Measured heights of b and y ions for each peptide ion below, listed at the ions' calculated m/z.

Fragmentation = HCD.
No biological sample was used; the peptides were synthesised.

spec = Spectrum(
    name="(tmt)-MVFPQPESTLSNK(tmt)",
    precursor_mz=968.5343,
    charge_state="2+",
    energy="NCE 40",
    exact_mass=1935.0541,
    masses=np.array([361.211, 376.276, 460.279, 490.319, 577.351, 607.348, 690.435, 791.482, 832.459, 878.514, 1058.554, 1104.610, 1232.668, 1329.721]),
    heights=np.array([100, 29, 75, 11, 22, 34, 9, 6, 7, 9, 2, 19, 2, 4]),
    ann=["b1+", "y1+", "b2+", "y2+", "y3+", "b3+", "y4+", "y5+", "b5+", "y6+", "b7+", "y8+", "y9+", "y10+"]
)

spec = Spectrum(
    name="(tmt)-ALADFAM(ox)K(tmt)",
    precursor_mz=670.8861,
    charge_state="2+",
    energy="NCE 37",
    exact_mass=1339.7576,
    masses=np.array([301.207, 376.276, 414.291, 485.328, 523.311, 594.348, 600.355, 741.417, 747.424, 818.461, 856.444, 927.481, 965.496, 1040.565]),
    heights=np.array([62, 30, 45, 25, 4, 4, 100, 7, 31, 30, 3, 3, 2, 3]),
    ann=["b1+", "y1+", "b2+", "b3+", "y2+", "y3+", "b4+", "y4+", "b5+", "b6+", "y5+", "y6+", "b7+", "y7+"]
)

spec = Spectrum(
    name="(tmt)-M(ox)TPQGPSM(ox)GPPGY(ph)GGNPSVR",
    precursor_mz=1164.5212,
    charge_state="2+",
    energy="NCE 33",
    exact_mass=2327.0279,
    masses=np.array([175.119, 274.187, 377.206, 458.272, 478.253, 572.315, 629.337, 686.358, 703.365, 760.386, 813.343, 925.898, 944.471, 976.422, 986.409, 1091.506, 1148.528, 1180.515, 1237.536, 1568.656, 1625.678, 1850.789]),
    heights=np.array([65, 12, 56, 93, 100, 16, 13, 29, 44, 31, 6, 30, 22, 27, 14, 93, 24, 62, 58, 18, 10, 30]),
    ann=["y1+", "y2+", "b1+", "y4+", "b2+", "y5+", "y6+", "y7+", "b4+", "b5+", "y16++", "y18++", "b7+", "y19++", "y9+", "b8+", "b9+", "y11+", "y12+", "y15+", "y16+", "y18+"]
)

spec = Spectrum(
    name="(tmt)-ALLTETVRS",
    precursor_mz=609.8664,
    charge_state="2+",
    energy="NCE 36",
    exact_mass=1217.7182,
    masses=np.array([262.151, 301.207, 361.219, 414.291, 462.267, 527.375, 557.345, 628.423, 692.357, 757.466, 805.441, 858.513, 918.525, 957.582]),
    heights=np.array([11, 100, 7, 70, 64, 64, 69, 37, 39, 82, 37, 46, 50, 15]),
    ann=["y2+", "b1+", "y3+", "b2+", "y4+", "b3+", "b8++", "b4+", "y6+", "b5+", "y7+", "b6+", "y8+", "b7+"]
)

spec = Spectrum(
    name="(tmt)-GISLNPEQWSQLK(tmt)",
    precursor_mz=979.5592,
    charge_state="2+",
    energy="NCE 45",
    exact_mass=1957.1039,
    masses=np.array([287.192, 376.276, 400.276, 487.308, 489.360, 600.392, 617.418, 704.450, 714.435, 811.488, 890.530, 940.530, 1018.588, 1068.589, 1244.684]),
    heights=np.array([92, 42, 64, 100, 20, 38, 10, 14, 58, 3, 5, 8, 1, 3, 1]),
    ann=["b1+", "y1+", "b2+", "b3+", "y2+", "b4+", "y3+", "y4+", "b5+", "b6+", "y5+", "b7+", "y6+", "b8+", "y8+"]
)

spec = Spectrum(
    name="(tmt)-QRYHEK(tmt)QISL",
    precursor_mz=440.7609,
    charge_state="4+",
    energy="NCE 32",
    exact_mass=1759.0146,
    masses=np.array([110.071, 132.102, 219.134, 257.669, 272.156, 315.170, 407.730, 434.256, 468.272, 472.251, 476.942, 514.637, 543.647, 650.880, 714.909]),
    heights=np.array([2, 12, 13, 2, 1, 4, 10, 36, 10, 2, 100, 24, 17, 1, 2]),
    ann=["imm H", "y1+", "y2+", "b2++", "b4+++", "b5+++", "b4++", "b6+++", "y9+++", "b5++", "b7+++", "b8+++", "b9+++", "b6++", "b7++"]
)

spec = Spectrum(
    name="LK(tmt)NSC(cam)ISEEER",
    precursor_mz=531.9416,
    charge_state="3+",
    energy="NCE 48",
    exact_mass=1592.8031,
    masses=np.array([175.119, 293.200, 304.162, 336.716, 433.204, 471.349, 562.247, 585.392, 649.279, 672.424, 762.363, 922.393]),
    heights=np.array([100, 4, 62, 6, 29, 83, 13, 16, 92, 11, 34, 10]),
    ann=["y1+", "b3++", "y2+", "b4++", "y3+", "b2+", "y4+", "b3+", "y5+", "b4+", "y6+", "y7+"]
)

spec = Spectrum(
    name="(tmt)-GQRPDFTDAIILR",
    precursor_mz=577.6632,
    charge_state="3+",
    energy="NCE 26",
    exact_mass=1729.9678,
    masses=np.array([175.119, 286.179, 288.203, 392.219, 401.287, 415.250, 465.753, 516.277, 573.791, 580.819, 585.408, 609.309, 665.851, 700.435, 722.393, 722.899, 778.935, 801.483, 948.551, 1160.631, 1330.695]),
    heights=np.array([22, 12, 2, 100, 3, 1, 4, 3, 61, 2, 32, 10, 29, 6, 30, 25, 18, 7, 36, 6, 1]),
    ann=["y1+", "b3++", "y2+", "b5++", "y3+", "b2+", "b6++", "b7++", "b8++", "y10++", "y5+", "b9++", "b10++", "y6+", "b11++", "y12++", "b12++", "y7+", "y8+", "y10+", "b10+"]
)

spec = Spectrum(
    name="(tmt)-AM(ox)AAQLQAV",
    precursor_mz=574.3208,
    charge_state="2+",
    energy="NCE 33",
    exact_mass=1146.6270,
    masses=np.array([118.086, 189.123, 301.207, 317.182, 430.266, 448.243, 519.280, 590.317, 718.376, 831.460, 959.518]),
    heights=np.array([8, 12, 1, 4, 1, 5, 25, 38, 100, 30, 9]),
    ann=["y1+", "y2+", "b1+", "y3+", "y4+", "b2+", "b3+", "b4+", "b5+", "b6+", "b7+"]
)

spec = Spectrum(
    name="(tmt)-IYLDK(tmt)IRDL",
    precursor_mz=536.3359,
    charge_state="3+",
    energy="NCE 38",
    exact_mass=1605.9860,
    masses=np.array([132.102, 247.129, 343.254, 403.230, 437.290, 494.803, 506.318, 516.314, 546.347, 551.345, 602.889, 619.402, 632.877, 734.429, 1264.746]),
    heights=np.array([6, 10, 31, 7, 100, 6, 27, 5, 88, 6, 35, 13, 41, 58, 5]),
    ann=["y1+", "y2+", "b1+", "y3+", "y5++", "y6++", "b2+", "y4+", "b5++", "y7++", "b6++", "b3+", "y8++", "b4+", "y8+"]
)

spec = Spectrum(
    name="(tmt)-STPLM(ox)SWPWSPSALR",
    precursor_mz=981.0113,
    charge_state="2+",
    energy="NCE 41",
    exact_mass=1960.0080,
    masses=np.array([175.119, 288.203, 317.202, 359.240, 418.250, 446.272, 457.248, 515.303, 543.325, 628.387, 630.357, 775.422, 816.436, 862.454, 913.489, 1048.533, 1099.568, 1186.600]),
    heights=np.array([66, 8, 100, 10, 97, 4, 2, 4, 47, 38, 20, 7, 9, 8, 72, 3, 29, 20]),
    ann=["y1+", "y2+", "b1+", "y3+", "b2+", "y4+", "y8++", "b3+", "y5+", "b4+", "y6+", "b5+", "y7+", "b6+", "y8+", "b7+", "y9+", "y10+"]
)

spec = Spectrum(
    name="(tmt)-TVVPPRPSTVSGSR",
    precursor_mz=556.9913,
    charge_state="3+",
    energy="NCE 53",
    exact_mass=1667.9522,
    masses=np.array([175.119, 262.151, 319.172, 331.218, 406.204, 430.286, 440.284, 473.757, 505.273, 522.283, 529.355, 570.810, 606.321, 620.344, 632.385, 693.353, 790.405]),
    heights=np.array([34, 2, 6, 73, 9, 100, 2, 1, 7, 2, 64, 2, 6, 1, 1, 9, 28]),
    ann=["y1+", "y2+", "y3+", "b1+", "y4+", "b2+", "b6++", "y9++", "y5+", "y10++", "b3+", "y11++", "y6+", "y12++", "b10++", "y7+", "y8+"]
)

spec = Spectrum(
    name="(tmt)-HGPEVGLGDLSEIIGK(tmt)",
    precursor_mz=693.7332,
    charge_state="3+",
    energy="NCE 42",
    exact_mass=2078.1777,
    masses=np.array([212.629, 261.155, 325.677, 367.229, 375.211, 376.276, 403.722, 424.251, 433.297, 460.264, 488.774, 546.288, 546.381, 602.830, 650.346, 659.465, 749.414, 788.508, 806.436, 875.540, 919.520, 976.541, 1091.568]),
    heights=np.array([1, 3, 33, 24, 17, 18, 68, 18, 100, 7, 7, 36, 58, 1, 20, 13, 12, 4, 15, 6, 3, 1, 8]),
    ann=["b2++", "b3++", "b4++", "b1+", "b5++", "y1+", "b6++", "b2+", "y2+", "b7++", "b8++", "b9++", "y3+", "b10++", "b4+", "y4+", "b5+", "y5+", "b6+", "y6+", "b7+", "b8+", "b9+"]
)

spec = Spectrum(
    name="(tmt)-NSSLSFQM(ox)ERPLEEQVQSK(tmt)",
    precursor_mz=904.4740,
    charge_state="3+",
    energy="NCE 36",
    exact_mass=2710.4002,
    masses=np.array([344.213, 376.276, 431.245, 463.308, 518.277, 591.366, 631.361, 690.435, 713.353, 718.393, 721.912, 786.433, 818.493, 865.462, 947.536, 993.520, 1076.578, 1286.715]),
    heights=np.array([60, 80, 40, 80, 40, 80, 60, 60, 20, 60, 60, 40, 40, 40, 60, 60, 40, 100]),
    ann=["b1+", "y1+", "b2+", "y2+", "b3+", "y3+", "b4+", "y4+", "b10++", "b5+", "y10++", "y11++", "y5+", "b6+", "y6+", "b7+", "y7+", "y9+"]
)